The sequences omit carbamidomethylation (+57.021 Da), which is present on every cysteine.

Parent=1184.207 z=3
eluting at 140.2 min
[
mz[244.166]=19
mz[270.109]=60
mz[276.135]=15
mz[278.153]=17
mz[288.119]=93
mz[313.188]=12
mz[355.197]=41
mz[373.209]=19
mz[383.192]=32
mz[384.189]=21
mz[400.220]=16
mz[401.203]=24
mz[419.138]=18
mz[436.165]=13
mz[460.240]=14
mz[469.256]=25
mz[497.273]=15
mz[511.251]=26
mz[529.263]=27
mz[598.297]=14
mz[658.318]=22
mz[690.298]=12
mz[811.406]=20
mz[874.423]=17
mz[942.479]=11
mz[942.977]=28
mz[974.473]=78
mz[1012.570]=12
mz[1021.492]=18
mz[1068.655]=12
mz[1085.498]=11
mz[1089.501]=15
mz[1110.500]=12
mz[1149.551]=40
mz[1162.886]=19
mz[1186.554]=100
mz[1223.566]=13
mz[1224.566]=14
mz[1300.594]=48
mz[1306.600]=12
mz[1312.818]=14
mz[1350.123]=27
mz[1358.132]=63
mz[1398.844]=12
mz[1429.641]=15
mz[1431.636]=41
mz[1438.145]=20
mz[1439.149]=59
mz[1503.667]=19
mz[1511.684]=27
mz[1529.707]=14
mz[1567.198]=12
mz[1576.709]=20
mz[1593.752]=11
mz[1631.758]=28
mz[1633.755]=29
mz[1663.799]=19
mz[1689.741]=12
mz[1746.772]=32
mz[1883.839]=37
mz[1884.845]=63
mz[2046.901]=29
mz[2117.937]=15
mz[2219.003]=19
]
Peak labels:
469.256: y3
598.297: y4
811.406: y6
974.473: y7
1089.501: y8
1186.554: y9
1300.594: y10
1431.636: y11
1631.758: y13
1746.772: y14
1883.839: y15
2046.901: y16
2117.937: y17
2219.003: y18
1223.566: y20²⁺
1358.132: y23²⁺
1438.145: y24²⁺
1511.684: y25²⁺
288.119: b3
401.203: b4
529.263: b5
1429.641: y24-NH3²⁺
1567.198: y26-NH3²⁺
270.109: b3-H2O
383.192: b4-H2O
511.251: b5-H2O
658.318: b6-H2O
373.209: a4
276.135: int. QF
313.188: int. ALQ
384.189: int. PTAN
400.220: int. SALQ
436.165: int. QFC
497.273: int. PTANI
1884.845: y15 iso1
Suggested sequence: ESALQFCPTANITAYHDSIMNPDYNVEFFR
Probability correct: 99%
Mods: only the fixed ones | Monoisotopic mass: 3549.5969 Da | Share of listed intensity explained: 66% | Backbone bonds with an ion: 20 of 29 | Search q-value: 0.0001 | Protein: SUMO-activating enzyme subunit 2 (UBA2, A0A671UV40) | Location: 79-108 | Taxon: Sparus aurata

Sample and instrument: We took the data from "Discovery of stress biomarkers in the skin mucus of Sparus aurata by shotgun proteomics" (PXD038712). In terms of species, the sample is from Sparus aurata. Sample details: material: skin mucus; treatment: hypoxia. The protein sample was treated with trypsin for digestion. Source instrument: Q Exactive.